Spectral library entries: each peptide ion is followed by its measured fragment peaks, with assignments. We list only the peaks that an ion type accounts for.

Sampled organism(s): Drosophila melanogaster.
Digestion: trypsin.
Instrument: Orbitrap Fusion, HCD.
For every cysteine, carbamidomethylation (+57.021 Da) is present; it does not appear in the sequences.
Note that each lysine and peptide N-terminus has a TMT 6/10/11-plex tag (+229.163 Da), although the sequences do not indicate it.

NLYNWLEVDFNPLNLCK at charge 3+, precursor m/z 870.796
120.081 781 Imm-F
136.076 223 Imm-Y
159.091 669 Imm-W
183.149 322 int(PL-CO)
211.144 170 int(PL)
215.139 106 int(LE-CO)
230.170 666 intact tag
243.134 119 int(LE)
262.118 118 int(FN)
325.187 219 int(NPL)
344.212 179 b1
376.275 559 y1
457.297 557 b2
536.306 762 y2
620.359 347 b3
649.389 324 y3
706.410 104 a4
734.403 999 b4
746.407 140 y4-NH3
763.432 592 y4
892.489 226 a5
920.482 864 b5
973.571 459 y6
1033.566 243 b6
1162.605 219 b7
1163.613 240 b7 isotope
1376.704 100 b9
1377.701 122 b9 isotope
How sure: confident, 99%

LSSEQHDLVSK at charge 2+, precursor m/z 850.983
230.170 999 intact tag
376.276 266 y1
430.285 128 b2
463.308 340 y2
513.755 153 b7(2+)
562.379 165 y3
646.361 276 b4
675.460 301 y4
746.421 133 a5
774.421 246 b5
790.488 120 y5
841.979 114 precursor-H2O(2+)
927.548 165 y6
1026.508 568 b7
1139.581 141 b8
1238.656 213 b9
How sure: confident, 99%

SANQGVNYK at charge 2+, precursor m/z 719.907
230.169 999 intact tag
317.201 182 b1
376.275 403 y1
539.340 167 y2
630.342 128 b4
711.391 107 precursor-NH3(2+)
786.432 119 b6
809.474 161 y5
How sure: confident, 98%

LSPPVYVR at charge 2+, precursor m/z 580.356
112.087 48 Imm-R-NH3
136.076 581 Imm-Y
157.097 73 int(SP-CO)
158.092 108 y1-NH3
175.119 756 y1
185.092 79 int(SP)
230.170 999 intact tag
235.144 157 int(VY-CO)
257.160 66 y2-NH3
263.138 85 int(VY)
274.187 50 y2
282.144 60 int(SPP)
294.181 185 int(PPV)
315.258 240 a1
343.254 401 b1
360.193 49 int(PVY)
381.213 62 int(SPPV)
402.291 154 a2
412.276 88 b2-H2O
420.223 88 y3-NH3
430.286 511 b2
437.252 67 y3
457.245 179 int(PPVY)
527.339 84 b3
556.312 74 int(PPVYV)
633.372 110 y5
695.463 217 a5
713.395 240 y6-NH3
723.460 440 b5
730.423 427 y6
800.428 53 y7-NH3
817.455 466 y7
858.530 80 a6
886.522 178 b6
How sure: confident, 99%